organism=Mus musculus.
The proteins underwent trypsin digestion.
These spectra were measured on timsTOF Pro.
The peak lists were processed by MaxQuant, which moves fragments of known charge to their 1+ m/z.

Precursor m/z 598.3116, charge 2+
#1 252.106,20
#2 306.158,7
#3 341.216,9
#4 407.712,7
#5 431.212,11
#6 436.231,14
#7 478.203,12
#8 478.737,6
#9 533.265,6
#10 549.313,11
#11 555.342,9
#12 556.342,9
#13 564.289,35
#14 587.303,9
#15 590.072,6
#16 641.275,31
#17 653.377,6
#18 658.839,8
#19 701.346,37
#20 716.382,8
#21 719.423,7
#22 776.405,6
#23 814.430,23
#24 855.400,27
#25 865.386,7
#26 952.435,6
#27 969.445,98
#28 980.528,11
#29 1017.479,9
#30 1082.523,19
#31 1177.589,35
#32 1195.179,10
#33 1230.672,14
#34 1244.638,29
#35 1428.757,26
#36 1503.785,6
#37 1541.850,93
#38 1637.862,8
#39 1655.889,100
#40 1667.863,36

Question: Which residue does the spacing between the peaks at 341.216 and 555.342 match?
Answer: The two peaks differ by 214.126; this matches lysine (K) with hydroxyisobutyrylation, residue mass 214.132.

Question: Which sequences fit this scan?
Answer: ILNK(hib)YGDMR (0.90)

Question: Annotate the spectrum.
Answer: 306.158 -> y2, 341.216 -> b3, 478.203 -> y4, 555.342 -> b4, 641.275 -> y5, 855.400 -> y6, 969.445 -> y7, 1082.523 -> y8

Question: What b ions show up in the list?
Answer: b3 and b4.